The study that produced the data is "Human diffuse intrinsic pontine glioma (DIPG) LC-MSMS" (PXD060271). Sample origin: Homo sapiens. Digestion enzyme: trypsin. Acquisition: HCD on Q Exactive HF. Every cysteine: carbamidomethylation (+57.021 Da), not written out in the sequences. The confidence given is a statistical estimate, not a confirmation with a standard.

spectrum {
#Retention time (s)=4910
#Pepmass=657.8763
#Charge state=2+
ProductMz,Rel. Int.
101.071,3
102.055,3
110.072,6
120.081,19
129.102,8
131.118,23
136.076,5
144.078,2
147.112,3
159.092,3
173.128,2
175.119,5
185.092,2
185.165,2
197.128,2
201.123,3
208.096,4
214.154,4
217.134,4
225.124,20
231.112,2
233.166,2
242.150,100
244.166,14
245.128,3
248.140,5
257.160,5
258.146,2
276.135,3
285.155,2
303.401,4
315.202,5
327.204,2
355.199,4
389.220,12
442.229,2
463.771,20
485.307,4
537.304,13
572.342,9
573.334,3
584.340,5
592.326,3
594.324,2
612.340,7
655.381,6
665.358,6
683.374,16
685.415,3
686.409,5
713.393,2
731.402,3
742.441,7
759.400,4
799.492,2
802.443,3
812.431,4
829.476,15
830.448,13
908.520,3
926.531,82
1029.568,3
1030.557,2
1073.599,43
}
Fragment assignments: 147.112 is y1, 244.166 is y2, 315.202 is y3, 485.307 is y5, 572.342 is y6, 685.415 is y7, 742.441 is y8, 829.476 is y9, 926.531 is y10, 463.771 is y10 2+, 1073.599 is y11, 537.304 is y11 2+, 242.150 is b2, 389.220 is b3, 830.448 is b8, 129.102 is y1-H2O, 908.520 is y10-H2O, 592.326 is y12-H2O 2+, 225.124 is b2-NH3, 812.431 is b8-H2O, 214.154 is a2, 802.443 is a8, 173.128 is internal LS-CO, 185.092 is internal PS, 201.123 is internal LS, 217.134 is internal FP-CO, 245.128 is internal FP, 248.140 is internal QF-CO, 258.146 is internal SGL, 276.135 is internal QF, 355.199 is internal PSGL, 442.229 is internal PSGLS, 101.071 is Imm-Q, 120.081 is Imm-F
Best candidate: IQFPSGLSGLAPK
Assignment confidence: 0.99
Lower-ranked matches: n/a
Modifications: none | Calculated monoisotopic mass: 1313.7343 Da | Precursor error: +2.8 ppm | Explained intensity: 76% | Bond coverage: 10 of 12 | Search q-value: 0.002 | Organism: Homo sapiens | Cleavage: one end was not made by the enzyme | Stretches of unproven order: I1-Q2, G9-L10